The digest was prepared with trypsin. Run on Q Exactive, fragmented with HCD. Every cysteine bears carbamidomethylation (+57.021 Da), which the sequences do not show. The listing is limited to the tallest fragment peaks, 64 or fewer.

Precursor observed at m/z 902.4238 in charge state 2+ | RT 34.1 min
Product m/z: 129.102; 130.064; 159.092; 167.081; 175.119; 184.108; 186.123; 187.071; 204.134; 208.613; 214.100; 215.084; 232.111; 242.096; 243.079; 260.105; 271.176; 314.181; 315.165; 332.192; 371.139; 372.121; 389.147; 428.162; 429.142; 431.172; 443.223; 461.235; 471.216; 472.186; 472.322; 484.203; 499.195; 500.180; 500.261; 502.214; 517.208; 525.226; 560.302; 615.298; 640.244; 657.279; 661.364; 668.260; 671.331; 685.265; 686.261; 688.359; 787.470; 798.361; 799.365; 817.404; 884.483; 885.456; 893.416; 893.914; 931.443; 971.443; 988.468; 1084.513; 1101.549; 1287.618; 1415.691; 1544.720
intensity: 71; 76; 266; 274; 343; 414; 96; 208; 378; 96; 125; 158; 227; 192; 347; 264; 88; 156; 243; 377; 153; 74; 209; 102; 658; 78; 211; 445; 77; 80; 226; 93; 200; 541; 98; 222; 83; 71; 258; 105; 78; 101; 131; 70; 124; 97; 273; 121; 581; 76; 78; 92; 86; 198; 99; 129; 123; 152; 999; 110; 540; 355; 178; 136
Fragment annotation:
204.13,y2
332.19,y3
461.24,y4
560.30,y5
688.36,y6
817.40,y7
931.44,y8
988.47,y9
1101.55,y10
1287.62,y11
1415.69,y13
1544.72,y14
260.11,b2
389.15,b3
517.21,b5
129.10,y1-H2O
186.12,y2-H2O
314.18,y3-H2O
315.17,y3-NH3
443.22,y4-H2O
671.33,y6-NH3
971.44,y9-NH3
1084.51,y10-NH3
242.10,b2-H2O
243.08,b2-NH3
371.14,b3-H2O
372.12,b3-NH3
428.16,b4-H2O
429.14,b4-NH3
499.20,b5-H2O
500.18,b5-NH3
685.27,b6-H2O
686.26,b6-NH3
798.36,b7-H2O
232.11,a2
893.42,parent-H2O^2
893.91,parent-NH3^2
187.07,int EG
471.22,int NEQV
159.09,imm W
799.37,b7-H2O isotope
Peptide call: QMEGAWLGNEQVEQGK, probability 99%
Monoisotopic mass: 1802.8257 Da
Error: +4.0 ppm
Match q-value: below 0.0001
Residues whose order the peaks leave open: Q1-M2, G4-A5, G15-K16